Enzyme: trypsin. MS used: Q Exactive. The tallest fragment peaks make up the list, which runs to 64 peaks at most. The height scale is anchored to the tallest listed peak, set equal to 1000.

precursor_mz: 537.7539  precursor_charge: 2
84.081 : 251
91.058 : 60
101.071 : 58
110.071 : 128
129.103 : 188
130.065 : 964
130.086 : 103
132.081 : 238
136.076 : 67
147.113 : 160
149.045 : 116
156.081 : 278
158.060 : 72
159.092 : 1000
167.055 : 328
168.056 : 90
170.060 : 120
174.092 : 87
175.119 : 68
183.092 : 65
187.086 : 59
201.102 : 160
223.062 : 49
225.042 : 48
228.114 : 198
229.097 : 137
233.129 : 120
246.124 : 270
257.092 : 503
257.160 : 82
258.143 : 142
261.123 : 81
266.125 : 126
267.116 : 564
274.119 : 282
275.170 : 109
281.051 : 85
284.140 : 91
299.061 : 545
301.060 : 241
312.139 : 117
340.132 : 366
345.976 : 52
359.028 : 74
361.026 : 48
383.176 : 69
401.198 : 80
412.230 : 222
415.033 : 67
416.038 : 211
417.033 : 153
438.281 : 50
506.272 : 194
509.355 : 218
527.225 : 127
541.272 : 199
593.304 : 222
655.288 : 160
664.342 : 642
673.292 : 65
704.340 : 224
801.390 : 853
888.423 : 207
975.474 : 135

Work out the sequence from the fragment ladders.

Precursor at m/z 537.7539 and 2+, hence neutral mass 1073.493 Da.

The y series is read from the C-terminus and starts from water plus a proton (19.018):
y1 147.113: +128.095 = K
y2 275.170: +128.057 = Q
y3 412.230: +137.060 = H
y4 541.272: +129.042 = E
y5 704.340: +163.068 = Y
y6 801.390: +97.050 = P
y7 888.423: +87.033 = S
Going from the last y ion to the whole peptide (MH+): 186.08 = W

The spectrum matches WSPYEHQK, whose calculated mass is 1073.493 Da.

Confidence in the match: 99%
Assignments: 84.08 [K-NH3 immonium] | 101.07 [Q immonium] | 110.07 [H immonium] | 129.10 [y1-H2O] | 130.09 [y1-NH3] | 136.08 [Y immonium] | 147.11 [y1] | 159.09 [W immonium] | 246.12 [a2] | 257.16 [y2-H2O] | 258.14 [y2-NH3] | 274.12 [b2] | 275.17 [y2] | 401.20 [y6++] | 412.23 [y3] | 527.23 [internal PYEH] | 541.27 [y4] | 655.29 [internal PYEHQ] | 704.34 [y5] | 801.39 [y6] | 888.42 [y7]